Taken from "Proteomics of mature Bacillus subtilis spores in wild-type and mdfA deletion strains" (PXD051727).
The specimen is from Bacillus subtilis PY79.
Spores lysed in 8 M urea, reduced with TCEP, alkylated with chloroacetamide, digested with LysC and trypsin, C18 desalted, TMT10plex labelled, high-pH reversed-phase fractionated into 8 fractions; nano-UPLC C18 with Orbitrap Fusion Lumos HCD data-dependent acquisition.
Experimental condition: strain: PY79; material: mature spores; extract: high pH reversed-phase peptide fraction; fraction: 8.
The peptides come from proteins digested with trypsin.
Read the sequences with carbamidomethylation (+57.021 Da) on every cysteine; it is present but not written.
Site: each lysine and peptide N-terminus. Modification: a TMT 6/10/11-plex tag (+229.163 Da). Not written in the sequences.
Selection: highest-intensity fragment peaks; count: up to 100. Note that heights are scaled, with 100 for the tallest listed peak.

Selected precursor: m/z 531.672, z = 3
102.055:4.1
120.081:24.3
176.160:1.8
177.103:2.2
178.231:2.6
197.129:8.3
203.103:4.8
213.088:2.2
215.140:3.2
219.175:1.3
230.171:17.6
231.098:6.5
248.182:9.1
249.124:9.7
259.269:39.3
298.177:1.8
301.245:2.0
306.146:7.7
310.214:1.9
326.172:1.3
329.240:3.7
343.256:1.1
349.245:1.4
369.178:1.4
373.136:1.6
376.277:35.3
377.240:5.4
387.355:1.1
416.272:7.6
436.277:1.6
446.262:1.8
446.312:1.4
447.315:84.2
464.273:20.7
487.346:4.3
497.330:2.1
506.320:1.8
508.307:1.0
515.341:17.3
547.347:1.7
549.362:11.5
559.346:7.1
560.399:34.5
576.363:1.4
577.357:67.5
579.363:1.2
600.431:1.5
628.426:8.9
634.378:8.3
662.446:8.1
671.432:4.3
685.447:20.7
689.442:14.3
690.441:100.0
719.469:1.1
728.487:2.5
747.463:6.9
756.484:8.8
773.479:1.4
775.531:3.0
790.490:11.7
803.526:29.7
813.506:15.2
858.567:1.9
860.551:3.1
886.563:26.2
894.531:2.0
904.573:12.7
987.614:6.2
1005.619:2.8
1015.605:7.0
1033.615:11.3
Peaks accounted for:
| m/z | ion |
|---|---|
| 376.277 | y1 |
| 447.315 | y2 |
| 560.399 | y3 |
| 689.442 | y4 |
| 790.490 | y5 |
| 377.240 | b1 |
| 464.273 | b2 |
| 577.357 | b3 |
| 690.441 | b4 |
| 803.526 | b5 |
| 904.573 | b6 |
| 1033.615 | b7 |
| 671.432 | y4-H2O |
| 446.262 | b2-H2O |
| 559.346 | b3-H2O |
| 886.563 | b6-H2O |
| 1015.605 | b7-H2O |
| 349.245 | a1 |
| 436.277 | a2 |
| 549.362 | a3 |
| 662.446 | a4 |
| 775.531 | a5 |
| 1005.619 | a7 |
| 197.129 | internal LT-H2O |
| 203.103 | internal TE-CO |
| 213.088 | internal TE-H2O |
| 215.140 | internal LT |
| 231.098 | internal TE |
| 102.055 | imm E |
| 120.081 | imm F |
| 230.171 | cleaved tag |
ID: FSLLLTEIAK
Estimated confidence: 0.99
Mods: only the fixed ones | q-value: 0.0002 | Organism: Bacillus subtilis | Neutral mass: 1591.994 Da | Residues the ladder does not order: none